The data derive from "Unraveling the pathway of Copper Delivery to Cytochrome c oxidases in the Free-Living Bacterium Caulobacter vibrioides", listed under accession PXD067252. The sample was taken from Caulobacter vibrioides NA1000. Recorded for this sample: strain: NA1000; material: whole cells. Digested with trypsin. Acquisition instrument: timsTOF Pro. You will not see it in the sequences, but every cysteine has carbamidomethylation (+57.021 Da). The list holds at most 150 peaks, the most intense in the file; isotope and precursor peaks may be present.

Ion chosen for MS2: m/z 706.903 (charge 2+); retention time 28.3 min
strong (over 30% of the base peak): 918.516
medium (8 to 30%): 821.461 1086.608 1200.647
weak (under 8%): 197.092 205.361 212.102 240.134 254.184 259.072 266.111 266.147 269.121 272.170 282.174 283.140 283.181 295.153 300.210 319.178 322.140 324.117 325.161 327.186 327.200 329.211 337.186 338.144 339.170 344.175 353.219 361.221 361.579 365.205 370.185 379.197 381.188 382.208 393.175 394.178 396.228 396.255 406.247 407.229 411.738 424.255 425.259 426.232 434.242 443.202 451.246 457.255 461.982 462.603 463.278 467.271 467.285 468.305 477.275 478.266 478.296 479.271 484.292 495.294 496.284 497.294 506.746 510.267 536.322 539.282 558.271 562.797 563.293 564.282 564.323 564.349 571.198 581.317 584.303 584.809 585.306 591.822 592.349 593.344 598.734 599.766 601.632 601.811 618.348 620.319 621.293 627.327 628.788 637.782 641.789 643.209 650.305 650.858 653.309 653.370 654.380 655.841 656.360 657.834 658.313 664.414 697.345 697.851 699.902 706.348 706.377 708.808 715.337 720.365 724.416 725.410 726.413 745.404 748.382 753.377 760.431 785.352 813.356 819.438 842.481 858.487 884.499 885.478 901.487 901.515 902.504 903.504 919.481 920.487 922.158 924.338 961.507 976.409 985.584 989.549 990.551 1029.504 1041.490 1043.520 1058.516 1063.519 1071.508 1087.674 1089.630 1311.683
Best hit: LVNPAPPAPVGQPR (prob. 0.99)
Chemical formula: C64H105N19O17
Calculated monoisotopic mass: 1411.7936 Da
Intensity explained: 63%
Cleavages seen: 9 of 13
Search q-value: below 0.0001
Species: Caulobacter vibrioides
Ions assigned:
272.170  y2 +PR
457.255  y4 +GQ
653.370  y6 +PV
724.416  y7 +A
821.461  y8 +P
918.516  y9 +P
989.549  y10 +A
1086.608  y11 +P
1200.647  y12 +N
327.200  b3 +LVN
424.255  b4 +P
495.294  b5 +A
592.349  b6 +P
760.431  b8 +PA
901.487  y9-NH3
451.246  y9-NH3^2+
406.247  b4-H2O
407.229  b4-NH3
477.275  b5-H2O
478.266  b5-NH3
564.349  a6
212.102  NP internal
266.147  PAP internal
283.140  NPA internal
337.186  APPA internal
382.208  VNPA internal
434.242  PAPPA internal
425.259  b4 iso1
990.551  y10 iso1